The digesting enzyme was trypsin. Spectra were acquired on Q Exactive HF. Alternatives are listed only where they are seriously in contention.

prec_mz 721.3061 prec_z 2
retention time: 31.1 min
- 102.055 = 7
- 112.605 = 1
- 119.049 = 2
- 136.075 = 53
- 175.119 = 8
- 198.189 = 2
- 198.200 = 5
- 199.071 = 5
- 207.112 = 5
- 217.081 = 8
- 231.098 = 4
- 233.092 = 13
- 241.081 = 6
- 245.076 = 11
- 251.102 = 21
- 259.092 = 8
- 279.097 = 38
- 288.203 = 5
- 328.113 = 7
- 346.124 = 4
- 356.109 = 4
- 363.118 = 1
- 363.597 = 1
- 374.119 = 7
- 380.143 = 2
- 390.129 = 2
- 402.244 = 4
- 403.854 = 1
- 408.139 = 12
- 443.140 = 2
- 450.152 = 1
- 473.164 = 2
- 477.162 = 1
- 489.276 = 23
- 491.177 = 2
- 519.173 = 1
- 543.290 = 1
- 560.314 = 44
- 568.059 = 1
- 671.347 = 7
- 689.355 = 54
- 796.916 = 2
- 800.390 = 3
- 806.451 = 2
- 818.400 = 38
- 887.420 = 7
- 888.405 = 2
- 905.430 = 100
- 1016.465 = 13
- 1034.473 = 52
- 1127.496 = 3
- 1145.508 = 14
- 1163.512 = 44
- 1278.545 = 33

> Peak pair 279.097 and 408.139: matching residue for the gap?
Between the peaks lies a gap of 129.042, matching glutamate (E), for which the residue mass is 129.043.

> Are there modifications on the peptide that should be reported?
No, there is none to report.

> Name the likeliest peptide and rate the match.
{"YDEESEEASNLR": "almost certain"}

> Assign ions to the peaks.
175.119 = y_1; 288.203 = y_2; 402.244 = y_3; 489.276 = y_4; 560.314 = y_5; 689.355 = y_6; 818.400 = y_7; 905.430 = y_8; 1034.473 = y_9; 1163.512 = y_10; 1278.545 = y_11; 279.097 = b_2; 408.139 = b_3; 543.290 = y_5-NH3; 671.347 = y_6-H2O; 800.390 = y_7-H2O; 887.420 = y_8-H2O; 888.405 = y_8-NH3; 1016.465 = y_9-H2O; 1145.508 = y_10-H2O; 390.129 = b_3-H2O; 519.173 = b_4-H2O; 251.102 = a_2; 380.143 = a_3; 199.071 = int ES-H2O; 217.081 = int ES; 231.098 = int EE-CO; 241.081 = int EE-H2O; 245.076 = int DE; 259.092 = int EE; 328.113 = int EES-H2O; 346.124 = int EES; 356.109 = int DEE-H2O; 374.119 = int DEE; 102.055 = imm E; 136.075 = imm Y

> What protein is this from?
Paramyosin (P06198), residues 263 to 274; the same sequence is also encoded elsewhere (other genes: 1).

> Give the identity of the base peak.
m/z 905.430 is labelled y_8, which refers to the last 8 residues (SEEASNLR), charge 1+.